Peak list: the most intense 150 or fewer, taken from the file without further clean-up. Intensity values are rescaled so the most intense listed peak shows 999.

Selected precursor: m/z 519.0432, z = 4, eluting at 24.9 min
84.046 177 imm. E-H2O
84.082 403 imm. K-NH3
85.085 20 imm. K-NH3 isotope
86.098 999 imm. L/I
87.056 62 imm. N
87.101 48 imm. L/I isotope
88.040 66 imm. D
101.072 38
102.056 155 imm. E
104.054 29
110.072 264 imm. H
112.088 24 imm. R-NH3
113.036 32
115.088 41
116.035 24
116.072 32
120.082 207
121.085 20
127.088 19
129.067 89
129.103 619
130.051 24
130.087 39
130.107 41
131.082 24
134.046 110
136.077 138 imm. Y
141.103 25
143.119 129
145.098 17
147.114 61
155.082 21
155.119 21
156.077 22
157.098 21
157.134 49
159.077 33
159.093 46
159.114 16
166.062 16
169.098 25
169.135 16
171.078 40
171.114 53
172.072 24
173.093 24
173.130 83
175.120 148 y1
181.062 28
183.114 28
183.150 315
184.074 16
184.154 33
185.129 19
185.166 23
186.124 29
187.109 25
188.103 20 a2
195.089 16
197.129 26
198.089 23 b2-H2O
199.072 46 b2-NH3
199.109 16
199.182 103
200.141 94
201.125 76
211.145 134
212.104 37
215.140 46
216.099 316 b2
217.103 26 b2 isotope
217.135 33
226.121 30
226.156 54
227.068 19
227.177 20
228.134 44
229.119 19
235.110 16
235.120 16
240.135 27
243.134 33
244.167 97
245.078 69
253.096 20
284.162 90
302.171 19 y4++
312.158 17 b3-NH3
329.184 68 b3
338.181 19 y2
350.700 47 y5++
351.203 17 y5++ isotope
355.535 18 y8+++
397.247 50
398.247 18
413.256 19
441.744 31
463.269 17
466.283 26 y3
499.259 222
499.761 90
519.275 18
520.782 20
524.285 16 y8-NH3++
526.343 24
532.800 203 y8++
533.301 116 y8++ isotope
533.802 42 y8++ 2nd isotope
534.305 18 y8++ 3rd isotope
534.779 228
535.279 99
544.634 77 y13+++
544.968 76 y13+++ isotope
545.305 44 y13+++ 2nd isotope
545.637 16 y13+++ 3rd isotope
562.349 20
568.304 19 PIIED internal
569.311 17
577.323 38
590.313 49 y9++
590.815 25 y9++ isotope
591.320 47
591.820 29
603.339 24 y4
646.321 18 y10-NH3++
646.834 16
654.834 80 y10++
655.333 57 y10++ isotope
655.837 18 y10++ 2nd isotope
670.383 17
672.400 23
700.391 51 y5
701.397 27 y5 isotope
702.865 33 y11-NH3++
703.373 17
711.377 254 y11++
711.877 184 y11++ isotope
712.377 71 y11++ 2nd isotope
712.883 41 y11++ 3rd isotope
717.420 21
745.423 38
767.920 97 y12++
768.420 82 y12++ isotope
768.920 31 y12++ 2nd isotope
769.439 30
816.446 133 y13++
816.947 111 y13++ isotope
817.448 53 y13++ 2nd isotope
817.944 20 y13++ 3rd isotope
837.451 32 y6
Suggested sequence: TNIIPIIEDARHPHKYR
Assignment confidence: firm
Formula: C93H149N29O25; Theoretical neutral mass: 2072.1279 Da; Precursor mass error: +7.6 ppm; Share of listed intensity explained: 52%; Bonds covered: 14 of 16; Measured neutral mass: 2072.144 Da

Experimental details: Sample details: material: gill mucus. Proteins were cut into peptides with trypsin. Instrument: Q Exactive, HCD.